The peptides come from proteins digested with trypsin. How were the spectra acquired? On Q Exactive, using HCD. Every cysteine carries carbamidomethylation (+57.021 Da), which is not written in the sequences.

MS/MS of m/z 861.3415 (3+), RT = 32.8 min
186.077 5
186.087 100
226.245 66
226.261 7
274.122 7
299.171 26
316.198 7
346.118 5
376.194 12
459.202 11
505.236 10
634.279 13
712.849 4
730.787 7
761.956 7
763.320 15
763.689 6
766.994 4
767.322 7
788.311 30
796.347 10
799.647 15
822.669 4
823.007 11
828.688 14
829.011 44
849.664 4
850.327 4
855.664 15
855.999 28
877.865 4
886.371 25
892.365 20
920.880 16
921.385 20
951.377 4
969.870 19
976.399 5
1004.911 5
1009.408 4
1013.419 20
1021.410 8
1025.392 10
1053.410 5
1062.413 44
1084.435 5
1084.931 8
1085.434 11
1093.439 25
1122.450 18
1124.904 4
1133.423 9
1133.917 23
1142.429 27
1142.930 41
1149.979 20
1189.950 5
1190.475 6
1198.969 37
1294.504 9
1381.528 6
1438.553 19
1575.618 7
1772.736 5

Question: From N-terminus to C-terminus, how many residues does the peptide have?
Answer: It has 24 residues.

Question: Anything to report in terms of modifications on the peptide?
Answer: Yes, specifically phosphorylation on S7.

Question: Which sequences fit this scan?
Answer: GQLCGQS[Phospho]PVHGSGDTEEEEEGGSR
Estimated probability: 0.99

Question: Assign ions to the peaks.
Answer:
ion	m/z
b2	186.087
y20++	1062.413
y21++ iso1	1142.930
y22++	1198.969
y15++	788.311
precursor-NH3+++ iso1	855.999
y21++	1142.429
b3	299.171
y17++	886.371
y21-H3PO4++	1093.439
y21-NH3++	1133.917
y22-H3PO4++	1149.979
y20-H3PO4++	1013.419
y8	892.365
y18-H3PO4++ iso1	921.385
y14	1438.553
y18++	969.870
y10	1122.450
y18-H3PO4++	920.880
y22+++	799.647
y7	763.320
precursor-NH3+++	855.664
precursor-H3PO4+++	828.688
y6	634.279
y4	376.194
b4	459.202
y5	505.236
y19-NH3++	1025.392
y21-H2O++	1133.423
y12	1294.504
y9	1021.410
y21+++	761.956
internal LC	274.122
b14++	730.787
y15	1575.618
y13	1381.528
internal CGQ	346.118
y20-H2O++	1053.410
y17-NH3++	877.865